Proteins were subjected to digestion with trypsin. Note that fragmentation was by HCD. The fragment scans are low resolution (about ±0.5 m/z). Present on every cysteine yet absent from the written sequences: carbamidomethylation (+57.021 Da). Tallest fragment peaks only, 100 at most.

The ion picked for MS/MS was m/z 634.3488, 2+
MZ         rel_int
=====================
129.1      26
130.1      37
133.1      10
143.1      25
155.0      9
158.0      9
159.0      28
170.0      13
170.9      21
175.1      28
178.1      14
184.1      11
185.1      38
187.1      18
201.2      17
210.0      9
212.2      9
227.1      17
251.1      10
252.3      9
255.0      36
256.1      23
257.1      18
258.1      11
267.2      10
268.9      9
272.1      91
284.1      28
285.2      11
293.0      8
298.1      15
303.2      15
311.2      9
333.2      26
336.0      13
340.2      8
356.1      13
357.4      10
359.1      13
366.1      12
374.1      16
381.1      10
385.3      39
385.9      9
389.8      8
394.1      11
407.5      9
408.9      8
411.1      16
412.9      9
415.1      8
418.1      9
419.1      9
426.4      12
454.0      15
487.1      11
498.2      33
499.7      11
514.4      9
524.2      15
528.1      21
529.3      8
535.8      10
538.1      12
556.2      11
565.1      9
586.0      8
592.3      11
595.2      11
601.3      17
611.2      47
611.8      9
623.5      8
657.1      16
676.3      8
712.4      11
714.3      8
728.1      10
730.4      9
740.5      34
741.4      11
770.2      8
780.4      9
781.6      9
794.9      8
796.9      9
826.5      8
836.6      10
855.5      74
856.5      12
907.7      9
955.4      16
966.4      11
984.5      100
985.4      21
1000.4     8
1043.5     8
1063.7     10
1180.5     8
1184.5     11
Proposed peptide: (ac)-AAVEDELLLPR
Probability correct: 99%
Next best: -
Mods: acetylation on the N-terminus | Chemical formula: C56H94N14O19 | Error: +0.9 ppm | Matched intensity: 40% | Bonds covered: 9 of 10 | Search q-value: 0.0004 | Precursor neutral mass: 1266.683 Da | Stretches of unproven order: A1-A2
Identified fragments:
158.0: y1-NH3
175.1: y1
185.1: b2
255.0: y2-NH3
272.1: y2
284.1: b3
385.3: y3
498.2: y4
528.1: b5
529.3: b5 iso1
611.2: y5
657.1: b6
740.5: y6
741.4: y6 iso1
770.2: b7
855.5: y7
856.5: y7 iso1
984.5: y8
985.4: y8 iso1